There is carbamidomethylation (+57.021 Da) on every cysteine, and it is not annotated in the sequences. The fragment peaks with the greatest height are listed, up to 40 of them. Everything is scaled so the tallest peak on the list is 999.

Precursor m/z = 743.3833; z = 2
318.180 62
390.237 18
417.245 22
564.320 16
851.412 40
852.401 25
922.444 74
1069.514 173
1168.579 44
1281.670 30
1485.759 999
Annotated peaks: {"y3 +KDK": 390.237, "y7": 851.412, "y8 +A": 922.444, "y9 +F": 1069.514, "y10 +V": 1168.579, "y11 +L": 1281.670, "b3 +GFL": 318.180, "b4 +V": 417.245, "b5 +F": 564.320, "b8 +AGC": 852.401, "precursor": 1485.759}
Best match: GFLVFAGCLMKDK
Est. probability: 0.99
Modifications: only the fixed ones | Precursor error: +0.0 ppm | Intensity explained: 100% | Bonds covered: 7 of 12 | Source protein: D-beta-hydroxybutyrate dehydrogenase, mitochondrial (Bdh1, Q80XN0) | Protein positions: 79-91 | Organism: Mus musculus | Neutral mass: 1484.752 Da | Order not fixed by the main ion series: G1-F2, G7-C8, L9-M10, K11-K13

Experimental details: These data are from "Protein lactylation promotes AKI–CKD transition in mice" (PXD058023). Source species: Mus musculus. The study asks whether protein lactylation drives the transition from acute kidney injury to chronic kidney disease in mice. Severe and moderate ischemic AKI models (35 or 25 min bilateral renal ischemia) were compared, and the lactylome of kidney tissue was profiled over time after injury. Conditions of this sample: material: kidney. The enzyme used for digestion was trypsin. Run on timsTOF Pro. Charge deconvolution was applied to those fragments whose charge was readable.